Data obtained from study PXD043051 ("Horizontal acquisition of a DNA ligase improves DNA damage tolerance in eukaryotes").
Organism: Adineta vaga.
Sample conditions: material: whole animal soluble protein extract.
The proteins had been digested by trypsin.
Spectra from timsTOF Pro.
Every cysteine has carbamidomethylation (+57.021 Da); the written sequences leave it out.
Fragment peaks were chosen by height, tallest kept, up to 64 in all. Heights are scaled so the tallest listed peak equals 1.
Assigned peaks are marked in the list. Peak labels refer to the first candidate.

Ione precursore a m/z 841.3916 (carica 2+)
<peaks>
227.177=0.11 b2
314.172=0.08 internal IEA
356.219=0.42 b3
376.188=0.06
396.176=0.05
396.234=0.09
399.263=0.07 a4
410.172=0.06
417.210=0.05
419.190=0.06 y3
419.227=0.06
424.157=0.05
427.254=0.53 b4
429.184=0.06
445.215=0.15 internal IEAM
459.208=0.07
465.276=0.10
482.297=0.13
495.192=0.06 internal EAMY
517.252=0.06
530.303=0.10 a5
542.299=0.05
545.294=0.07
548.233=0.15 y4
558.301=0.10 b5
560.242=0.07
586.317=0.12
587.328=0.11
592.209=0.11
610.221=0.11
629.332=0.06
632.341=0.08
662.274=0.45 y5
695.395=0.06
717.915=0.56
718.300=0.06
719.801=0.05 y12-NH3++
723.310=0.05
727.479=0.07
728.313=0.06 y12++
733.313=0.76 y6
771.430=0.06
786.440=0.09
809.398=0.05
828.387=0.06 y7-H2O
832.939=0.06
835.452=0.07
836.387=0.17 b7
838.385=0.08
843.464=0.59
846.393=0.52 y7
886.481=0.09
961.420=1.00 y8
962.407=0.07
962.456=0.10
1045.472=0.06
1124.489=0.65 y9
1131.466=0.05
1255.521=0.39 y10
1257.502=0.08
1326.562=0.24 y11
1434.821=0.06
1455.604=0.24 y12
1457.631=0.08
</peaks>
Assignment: IIEAMYDLANEEDR
Probability correct: 0.99
PTMs: none; Calculated monoisotopic mass: 1680.7665 Da; Error: +1.3 ppm; Backbone bonds with an ion: 10 of 13; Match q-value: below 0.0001; Order taken from the database: E12-R14